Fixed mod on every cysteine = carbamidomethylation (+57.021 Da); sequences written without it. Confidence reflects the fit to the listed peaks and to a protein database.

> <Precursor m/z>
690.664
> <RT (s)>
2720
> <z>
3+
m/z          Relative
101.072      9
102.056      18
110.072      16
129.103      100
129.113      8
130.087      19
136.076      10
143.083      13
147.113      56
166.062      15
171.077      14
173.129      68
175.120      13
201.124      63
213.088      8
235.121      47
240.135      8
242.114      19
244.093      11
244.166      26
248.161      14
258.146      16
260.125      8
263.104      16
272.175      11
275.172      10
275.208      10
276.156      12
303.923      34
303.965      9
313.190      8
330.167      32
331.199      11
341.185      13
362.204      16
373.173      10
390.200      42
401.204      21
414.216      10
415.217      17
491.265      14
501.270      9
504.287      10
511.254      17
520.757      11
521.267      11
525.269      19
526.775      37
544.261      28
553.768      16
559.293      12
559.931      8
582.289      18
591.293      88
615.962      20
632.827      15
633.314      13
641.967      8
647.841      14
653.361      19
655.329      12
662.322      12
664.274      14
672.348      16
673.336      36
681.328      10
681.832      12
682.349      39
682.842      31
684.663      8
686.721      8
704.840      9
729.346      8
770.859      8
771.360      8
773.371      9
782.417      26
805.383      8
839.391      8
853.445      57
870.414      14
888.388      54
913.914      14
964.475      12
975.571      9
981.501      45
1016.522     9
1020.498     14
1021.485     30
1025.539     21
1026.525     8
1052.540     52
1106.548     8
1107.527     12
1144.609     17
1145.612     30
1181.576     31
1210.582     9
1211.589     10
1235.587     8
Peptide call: (-17.03)-QLPAHDQDPSKCHELSPK
Estimated confidence: 0.90
Mods: cyclisation to pyroglutamate on the N-terminus | Elemental formula: C88H136N26O30S | Bond coverage: 8 of 17 | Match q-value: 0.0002 | Protein: Testin (Tes, P47226) | Protein positions: 158-175 | Species: Mus musculus
Peak identities: y1-H2O = 129.103 | y1 = 147.113 | b8 = 888.388 | y2 = 244.166 | y16+++ = 615.962 | y1-NH3 = 130.087 | imm(E) = 102.056 | imm(H) = 110.072 | b16++ = 913.914 | y7 = 870.414 | y3 = 331.199 | imm(Q) = 101.072 | y12-NH3++ = 704.840 | y13++ iso1 = 771.360 | y3-H2O = 313.190 | prec-H2O+++ = 684.663 | y14++ = 839.391 | y13++ = 770.859

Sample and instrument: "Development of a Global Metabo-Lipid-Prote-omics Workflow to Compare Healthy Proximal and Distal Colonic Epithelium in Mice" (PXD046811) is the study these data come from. Material from Mus musculus was analysed. Experimental condition: genotype: wild type; health: healthy. The peptides come from proteins digested with trypsin. The instrument in this experiment was Q Exactive HF-X; ions were fragmented by HCD.